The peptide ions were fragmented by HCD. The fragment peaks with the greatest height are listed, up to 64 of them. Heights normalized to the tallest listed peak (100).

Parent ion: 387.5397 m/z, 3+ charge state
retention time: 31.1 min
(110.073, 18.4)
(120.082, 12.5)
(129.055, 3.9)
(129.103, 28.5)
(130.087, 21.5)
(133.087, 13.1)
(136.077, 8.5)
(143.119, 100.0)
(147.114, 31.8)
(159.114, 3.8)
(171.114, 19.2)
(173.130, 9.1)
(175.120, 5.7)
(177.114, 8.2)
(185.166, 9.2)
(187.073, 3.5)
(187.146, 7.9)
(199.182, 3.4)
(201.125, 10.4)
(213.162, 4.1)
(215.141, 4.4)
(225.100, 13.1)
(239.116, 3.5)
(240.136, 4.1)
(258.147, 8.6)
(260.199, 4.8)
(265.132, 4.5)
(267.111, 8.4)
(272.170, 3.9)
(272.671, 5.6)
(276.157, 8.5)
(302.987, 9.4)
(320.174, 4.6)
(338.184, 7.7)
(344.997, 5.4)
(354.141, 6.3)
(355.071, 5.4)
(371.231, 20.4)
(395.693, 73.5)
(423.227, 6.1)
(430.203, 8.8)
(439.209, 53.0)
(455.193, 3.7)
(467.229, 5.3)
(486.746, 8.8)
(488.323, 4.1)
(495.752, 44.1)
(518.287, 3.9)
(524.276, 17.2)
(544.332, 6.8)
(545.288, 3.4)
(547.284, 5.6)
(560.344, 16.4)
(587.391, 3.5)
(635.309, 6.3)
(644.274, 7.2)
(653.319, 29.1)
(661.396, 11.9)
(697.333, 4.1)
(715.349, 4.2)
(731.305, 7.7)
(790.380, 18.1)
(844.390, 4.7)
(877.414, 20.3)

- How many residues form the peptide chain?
  Peptide length = 10 residues.

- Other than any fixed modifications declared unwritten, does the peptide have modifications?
  Modifications to report: none.

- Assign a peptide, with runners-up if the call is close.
  AVLSHETFEK
Reliability: 99%

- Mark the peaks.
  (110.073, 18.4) [imm H]
(120.082, 12.5) [imm F]
(129.055, 3.9) [unknown]
(129.103, 28.5) [y1-H2O]
(130.087, 21.5) [y1-NH3]
(133.087, 13.1) [unknown]
(136.077, 8.5) [unknown]
(143.119, 100.0) [a2]
(147.114, 31.8) [y1]
(159.114, 3.8) [unknown]
(171.114, 19.2) [b2]
(173.130, 9.1) [int(LS-CO)]
(175.120, 5.7) [unknown]
(177.114, 8.2) [unknown]
(185.166, 9.2) [int(VL-CO)]
(187.073, 3.5) [unknown]
(187.146, 7.9) [unknown]
(199.182, 3.4) [unknown]
(201.125, 10.4) [int(LS)]
(213.162, 4.1) [int(VL)]
(215.141, 4.4) [unknown]
(225.100, 13.1) [int(SH)]
(239.116, 3.5) [int(HE-CO)]
(240.136, 4.1) [unknown]
(258.147, 8.6) [y2-H2O]
(260.199, 4.8) [unknown]
(265.132, 4.5) [unknown]
(267.111, 8.4) [int(HE)]
(272.170, 3.9) [unknown]
(272.671, 5.6) [unknown]
(276.157, 8.5) [y2]
(302.987, 9.4) [unknown]
(320.174, 4.6) [int(LSH-H2O)]
(338.184, 7.7) [int(LSH)]
(344.997, 5.4) [unknown]
(354.141, 6.3) [int(SHE)]
(355.071, 5.4) [unknown]
(371.231, 20.4) [b4]
(395.693, 73.5) [y6++]
(423.227, 6.1) [y3]
(430.203, 8.8) [y7-H2O++]
(439.209, 53.0) [y7++]
(455.193, 3.7) [int(SHET)]
(467.229, 5.3) [int(LSHE)]
(486.746, 8.8) [y8-H2O++]
(488.323, 4.1) [unknown]
(495.752, 44.1) [y8++]
(518.287, 3.9) [unknown]
(524.276, 17.2) [y4]
(544.332, 6.8) [unknown]
(545.288, 3.4) [y9++]
(547.284, 5.6) [unknown]
(560.344, 16.4) [unknown]
(587.391, 3.5) [unknown]
(635.309, 6.3) [y5-H2O]
(644.274, 7.2) [unknown]
(653.319, 29.1) [y5]
(661.396, 11.9) [unknown]
(697.333, 4.1) [unknown]
(715.349, 4.2) [unknown]
(731.305, 7.7) [unknown]
(790.380, 18.1) [y6]
(844.390, 4.7) [unknown]
(877.414, 20.3) [y7]